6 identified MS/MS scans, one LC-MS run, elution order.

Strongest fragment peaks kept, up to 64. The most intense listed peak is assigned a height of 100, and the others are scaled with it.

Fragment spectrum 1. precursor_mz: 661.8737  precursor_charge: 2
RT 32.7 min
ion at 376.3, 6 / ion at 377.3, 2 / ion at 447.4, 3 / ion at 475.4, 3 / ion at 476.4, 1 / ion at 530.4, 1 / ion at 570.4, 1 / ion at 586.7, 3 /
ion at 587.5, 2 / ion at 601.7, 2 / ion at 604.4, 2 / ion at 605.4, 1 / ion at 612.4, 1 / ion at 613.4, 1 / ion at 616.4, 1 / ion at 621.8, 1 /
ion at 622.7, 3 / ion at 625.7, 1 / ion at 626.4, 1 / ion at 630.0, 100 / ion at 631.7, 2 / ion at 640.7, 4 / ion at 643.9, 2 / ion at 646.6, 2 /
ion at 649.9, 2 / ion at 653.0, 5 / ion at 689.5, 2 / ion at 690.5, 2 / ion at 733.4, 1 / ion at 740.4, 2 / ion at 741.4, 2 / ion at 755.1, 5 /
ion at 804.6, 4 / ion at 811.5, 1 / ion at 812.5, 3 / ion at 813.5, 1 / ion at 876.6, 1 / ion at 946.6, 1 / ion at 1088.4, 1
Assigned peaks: 376.3 y1; 377.3 b1; 447.4 y2; 653.0 precursor-H2O 2+
Best hit: [TMT6plex]-M[Oxidation]QELEAK[TMT6plex]
How sure: 0.90
Chemical formula: C51[13C]8H101N11[15N]2O18S | Protein match: Centrosomal protein of 57 kDa (CEP57, Q86XR8) | Protein's organism: Homo sapiens | Residues whose order the peaks leave open: Q2-E5

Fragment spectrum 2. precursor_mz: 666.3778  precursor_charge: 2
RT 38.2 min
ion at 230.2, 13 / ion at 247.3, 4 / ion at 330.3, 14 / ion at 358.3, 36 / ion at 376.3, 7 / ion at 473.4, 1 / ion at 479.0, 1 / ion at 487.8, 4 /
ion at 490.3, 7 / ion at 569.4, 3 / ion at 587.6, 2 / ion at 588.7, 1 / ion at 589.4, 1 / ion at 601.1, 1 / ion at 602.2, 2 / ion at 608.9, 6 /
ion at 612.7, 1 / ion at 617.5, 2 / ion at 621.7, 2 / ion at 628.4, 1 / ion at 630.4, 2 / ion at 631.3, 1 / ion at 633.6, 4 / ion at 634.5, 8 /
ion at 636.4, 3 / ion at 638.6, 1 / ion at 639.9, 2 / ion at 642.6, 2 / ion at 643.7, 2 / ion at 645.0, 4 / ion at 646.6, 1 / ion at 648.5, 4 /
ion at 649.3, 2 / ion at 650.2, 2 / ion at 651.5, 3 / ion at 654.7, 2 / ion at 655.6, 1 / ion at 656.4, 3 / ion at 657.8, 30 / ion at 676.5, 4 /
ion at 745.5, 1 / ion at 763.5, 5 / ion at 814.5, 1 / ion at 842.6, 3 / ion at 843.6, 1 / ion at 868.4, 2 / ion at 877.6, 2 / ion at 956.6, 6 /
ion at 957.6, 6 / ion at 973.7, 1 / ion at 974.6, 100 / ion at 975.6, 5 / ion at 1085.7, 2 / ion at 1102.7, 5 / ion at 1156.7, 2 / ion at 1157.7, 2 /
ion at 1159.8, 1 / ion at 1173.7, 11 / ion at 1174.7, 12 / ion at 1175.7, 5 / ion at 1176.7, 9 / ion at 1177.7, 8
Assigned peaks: 330.3 a1; 358.3 b1; 376.3 y1; 487.8 y6 2+; 490.3 y2; 569.4 b3; 656.4 b4; 657.8 precursor-H2O 2+; 676.5 y3; 763.5 y4; 842.6 b5; 843.6 b5 isotope; 974.6 y6; 975.6 y6 isotope
Best hit: [TMT6plex]-QPNSWNK[TMT6plex]
How sure: 0.99
Chemical formula: C54[13C]8H96N14[15N]2O16 | Protein match: Trinucleotide repeat-containing gene 6B protein (TNRC6B, Q9UPQ9) | Protein's organism: Homo sapiens | Residues whose order the peaks leave open: P2-N3

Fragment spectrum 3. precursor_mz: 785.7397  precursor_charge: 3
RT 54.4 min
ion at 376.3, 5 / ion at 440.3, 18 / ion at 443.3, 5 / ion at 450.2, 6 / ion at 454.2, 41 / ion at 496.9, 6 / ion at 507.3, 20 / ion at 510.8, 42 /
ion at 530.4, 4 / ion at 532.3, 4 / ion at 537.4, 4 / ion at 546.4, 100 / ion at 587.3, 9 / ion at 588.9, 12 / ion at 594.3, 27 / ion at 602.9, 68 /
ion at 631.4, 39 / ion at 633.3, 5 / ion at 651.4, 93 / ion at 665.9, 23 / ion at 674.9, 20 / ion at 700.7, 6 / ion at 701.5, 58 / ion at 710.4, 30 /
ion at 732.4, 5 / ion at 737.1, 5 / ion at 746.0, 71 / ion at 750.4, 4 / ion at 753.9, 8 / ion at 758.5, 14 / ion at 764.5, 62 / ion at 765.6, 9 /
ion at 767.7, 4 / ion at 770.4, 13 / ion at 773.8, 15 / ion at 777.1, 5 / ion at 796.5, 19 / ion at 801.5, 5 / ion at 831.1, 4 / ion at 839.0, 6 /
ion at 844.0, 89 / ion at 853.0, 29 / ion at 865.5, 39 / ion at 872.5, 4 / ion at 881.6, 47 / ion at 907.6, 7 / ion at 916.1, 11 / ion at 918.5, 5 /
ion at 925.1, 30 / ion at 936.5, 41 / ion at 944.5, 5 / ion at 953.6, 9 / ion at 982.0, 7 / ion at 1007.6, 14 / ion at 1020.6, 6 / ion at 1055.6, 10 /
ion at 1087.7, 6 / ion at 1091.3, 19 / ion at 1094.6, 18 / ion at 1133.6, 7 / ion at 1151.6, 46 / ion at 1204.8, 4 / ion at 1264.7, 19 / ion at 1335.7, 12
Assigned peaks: 376.3 y3-NH3; 450.2 y4; 454.2 b8 2+; 507.3 y5; 510.8 b9 2+; 546.4 b10 2+; 594.3 y6; 602.9 b11 2+; 631.4 b12 2+; 651.4 y7; 665.9 b13-H2O 2+; 674.9 b13 2+; 701.5 b14-H2O 2+; 710.4 b14 2+; 737.1 b15-H2O 2+; 746.0 b15 2+; 764.5 y8; 765.6 y8 isotope; 770.4 b7; 796.5 b16 2+; 844.0 b17-H2O 2+; 853.0 b17 2+; 865.5 y9 or y19 2+; 872.5 b18-H2O 2+; 881.6 b18 2+; 907.6 b8; 916.1 b19-H2O 2+; 918.5 y10-H2O; 925.1 b19 2+; 936.5 y10; 944.5 b20-H2O 2+; 953.6 b20 2+; 982.0 b21 2+; 1007.6 y11; 1020.6 b9; 1055.6 b22 2+; 1091.3 b23 2+; 1094.6 y12; 1133.6 y13-H2O; 1151.6 y13; 1204.8 b11; 1264.7 y14; 1335.7 y15
Best hit: [TMT6plex]-GPGQGSGHLAIGSAATLGSGGM[Oxidation]AR
How sure: 0.99
Chemical formula: C94[13C]4H164N31[15N]O33S | Protein match: Arf-GAP with coiled-coil, ANK repeat and PH domain-containing protein 1 (ACAP1, Q15027) | Protein's organism: Homo sapiens | Residues whose order the peaks leave open: G1-G7

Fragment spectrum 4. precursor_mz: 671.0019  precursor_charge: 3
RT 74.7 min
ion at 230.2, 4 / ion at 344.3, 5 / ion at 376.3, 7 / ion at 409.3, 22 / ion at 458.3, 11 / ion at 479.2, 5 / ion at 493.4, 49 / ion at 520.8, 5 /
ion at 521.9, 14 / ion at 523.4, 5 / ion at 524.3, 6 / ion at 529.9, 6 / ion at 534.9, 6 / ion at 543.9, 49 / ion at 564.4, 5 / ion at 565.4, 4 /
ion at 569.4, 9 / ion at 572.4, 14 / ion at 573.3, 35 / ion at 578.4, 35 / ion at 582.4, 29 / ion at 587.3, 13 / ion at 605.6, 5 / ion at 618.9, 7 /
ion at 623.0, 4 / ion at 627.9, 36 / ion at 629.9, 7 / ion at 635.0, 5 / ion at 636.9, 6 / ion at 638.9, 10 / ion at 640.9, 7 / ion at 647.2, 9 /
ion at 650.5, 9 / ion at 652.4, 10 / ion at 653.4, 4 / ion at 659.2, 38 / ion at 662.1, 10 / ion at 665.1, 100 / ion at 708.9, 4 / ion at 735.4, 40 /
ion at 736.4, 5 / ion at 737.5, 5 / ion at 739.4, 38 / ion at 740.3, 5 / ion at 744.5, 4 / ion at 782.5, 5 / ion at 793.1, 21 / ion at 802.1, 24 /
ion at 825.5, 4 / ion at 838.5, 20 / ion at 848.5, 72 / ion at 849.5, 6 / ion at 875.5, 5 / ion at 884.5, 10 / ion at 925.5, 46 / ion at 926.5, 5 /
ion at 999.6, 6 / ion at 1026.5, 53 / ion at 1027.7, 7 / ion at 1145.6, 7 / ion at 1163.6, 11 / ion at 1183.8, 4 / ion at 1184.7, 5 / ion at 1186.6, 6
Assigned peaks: 344.3 b1; 409.3 y3; 493.4 b6 2+; 524.3 y4; 543.9 b7 2+; 572.4 b3; 573.3 y10-H2O 2+; 578.4 b8-H2O 2+; 582.4 y10 2+; 587.3 b8 2+; 627.9 b9-H2O 2+; 629.9 y11-H2O 2+; 636.9 b9 2+; 638.9 y11 2+; 652.4 y5; 653.4 y5 isotope; 665.1 precursor-H2O 3+; 735.4 b4; 736.4 b4 isotope; 739.4 y6; 740.3 y6 isotope; 744.5 b11 2+; 793.1 b12-H2O 2+; 802.1 b12 2+; 825.5 y14-H2O 2+; 838.5 y7; 848.5 b5; 849.5 b5 isotope; 875.5 b13 2+; 925.5 y8; 926.5 y8 isotope; 1026.5 y9; 1027.7 y9 isotope; 1163.6 y10
Best hit: [TMT6plex]-NPMYIHTSVSQDFSR
How sure: 0.99
Chemical formula: C85[13C]4H136N23[15N]O27S | Protein match: Sex comb on midleg-like protein 2 (SCML2, Q9UQR0) | Protein's organism: Homo sapiens | Residues whose order the peaks leave open: P2-M3, S14-R15

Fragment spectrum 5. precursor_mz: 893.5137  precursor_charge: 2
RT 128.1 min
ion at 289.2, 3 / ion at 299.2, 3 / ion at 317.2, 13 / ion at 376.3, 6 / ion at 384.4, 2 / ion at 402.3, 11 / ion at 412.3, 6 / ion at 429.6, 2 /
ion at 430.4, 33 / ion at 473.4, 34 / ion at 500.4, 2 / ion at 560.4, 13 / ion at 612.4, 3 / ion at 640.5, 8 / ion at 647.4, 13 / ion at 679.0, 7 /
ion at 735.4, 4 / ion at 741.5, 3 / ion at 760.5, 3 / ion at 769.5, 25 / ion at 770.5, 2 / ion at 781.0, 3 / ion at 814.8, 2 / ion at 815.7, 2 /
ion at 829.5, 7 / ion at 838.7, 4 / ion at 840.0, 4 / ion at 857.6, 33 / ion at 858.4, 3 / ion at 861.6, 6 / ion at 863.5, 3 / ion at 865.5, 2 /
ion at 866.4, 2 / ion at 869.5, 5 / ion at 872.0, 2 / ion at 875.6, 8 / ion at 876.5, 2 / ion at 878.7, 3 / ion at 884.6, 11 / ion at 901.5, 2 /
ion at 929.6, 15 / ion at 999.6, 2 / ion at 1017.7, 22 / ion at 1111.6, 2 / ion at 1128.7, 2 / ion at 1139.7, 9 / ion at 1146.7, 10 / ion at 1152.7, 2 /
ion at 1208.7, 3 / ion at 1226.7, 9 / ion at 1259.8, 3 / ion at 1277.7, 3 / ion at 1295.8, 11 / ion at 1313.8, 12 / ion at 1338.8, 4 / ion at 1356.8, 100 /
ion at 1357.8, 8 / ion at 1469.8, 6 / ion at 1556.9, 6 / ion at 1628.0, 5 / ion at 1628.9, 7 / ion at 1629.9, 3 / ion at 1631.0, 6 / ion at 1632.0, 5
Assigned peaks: 289.2 a1; 317.2 b1; 376.3 y1; 402.3 a2; 412.3 b2-H2O; 430.4 b2; 473.4 y2; 560.4 y3; 612.4 a4; 640.5 b4; 647.4 y4; 679.0 y10 2+; 735.4 y11 2+; 741.5 a5; 760.5 y5; 769.5 b5; 770.5 b5 isotope; 857.6 y6; 858.4 y6 isotope; 884.6 precursor-H2O 2+; 901.5 a6; 929.6 b6; 999.6 y7-H2O; 1017.7 y7; 1111.6 a8; 1128.7 y8-H2O; 1139.7 b8; 1146.7 y8; 1208.7 b9-H2O; 1226.7 b9; 1259.8 y9; 1295.8 b10-H2O; 1313.8 b10; 1338.8 y10-H2O; 1356.8 y10; 1357.8 y10 isotope; 1469.8 y11
Best hit: [TMT6plex]-SIPLEC[Carbamidomethyl]PLSSPK[TMT6plex]
How sure: 0.99
Chemical formula: C74[13C]8H138N16[15N]2O23S | Protein match: A-kinase anchor protein 1, mitochondrial (AKAP1, Q92667) | Protein's organism: Homo sapiens | Residues whose order the peaks leave open: none

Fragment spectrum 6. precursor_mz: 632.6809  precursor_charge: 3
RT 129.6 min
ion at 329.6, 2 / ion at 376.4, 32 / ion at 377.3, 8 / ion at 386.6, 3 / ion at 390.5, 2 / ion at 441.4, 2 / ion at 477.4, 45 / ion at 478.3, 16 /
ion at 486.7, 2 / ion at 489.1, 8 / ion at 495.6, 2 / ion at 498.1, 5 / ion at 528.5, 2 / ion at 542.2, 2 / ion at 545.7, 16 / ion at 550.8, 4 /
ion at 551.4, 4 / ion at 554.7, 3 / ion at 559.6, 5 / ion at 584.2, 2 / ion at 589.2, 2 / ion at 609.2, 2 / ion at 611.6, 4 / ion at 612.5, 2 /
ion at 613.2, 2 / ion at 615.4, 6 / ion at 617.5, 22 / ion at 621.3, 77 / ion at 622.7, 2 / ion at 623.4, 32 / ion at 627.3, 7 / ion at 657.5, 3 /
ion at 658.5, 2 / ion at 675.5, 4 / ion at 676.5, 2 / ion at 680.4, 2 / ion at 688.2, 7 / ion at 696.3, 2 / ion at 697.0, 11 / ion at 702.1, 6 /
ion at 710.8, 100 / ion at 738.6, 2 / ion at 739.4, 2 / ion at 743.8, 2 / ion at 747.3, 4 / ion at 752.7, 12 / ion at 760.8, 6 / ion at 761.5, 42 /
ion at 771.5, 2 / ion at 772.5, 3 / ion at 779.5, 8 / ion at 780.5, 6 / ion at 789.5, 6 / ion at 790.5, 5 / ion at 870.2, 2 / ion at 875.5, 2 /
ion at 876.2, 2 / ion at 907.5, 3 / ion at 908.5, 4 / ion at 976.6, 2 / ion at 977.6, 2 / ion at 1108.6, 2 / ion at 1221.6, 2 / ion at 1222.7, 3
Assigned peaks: 376.4 y1; 377.3 y1 isotope; 545.7 b7-H2O 2+ or b7-NH3 2+; 657.5 y4-H2O; 658.5 y4-H2O isotope; 675.5 y4; 760.8 b11 2+; 772.5 y5-NH3; 789.5 y5; 907.5 b5; 1221.6 b8
Best hit: [TMT6plex]-C[Carbamidomethyl]TETWSLNSLVK[TMT6plex]
How sure: 0.90
Chemical formula: C78[13C]8H140N18[15N]2O25S | Protein match: Bifunctional 3'-5' exonuclease/ATP-dependent helicase WRN (WRN, Q14191) | Protein's organism: Homo sapiens | Residues whose order the peaks leave open: C1-W5, S6-L7, S9-V11

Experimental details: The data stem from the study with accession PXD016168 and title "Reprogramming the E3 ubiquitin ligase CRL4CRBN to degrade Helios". The sample was obtained from Homo sapiens. The sample: run type: fraction series; strain: Jurkat; material: cells; health: T-cell acute lymphoblastic leukemia cell line; time: 4 hours; tmt channels: vehicle (DMSO) x3, ALV1 1 µM, ALV2 1 µM; fraction: 21. Enzyme used for proteolysis: trypsin. Tandem mass spectra were obtained on Orbitrap Fusion Lumos by means of CID fragmentation. Expect fragment mass errors of up to 0.5 m/z.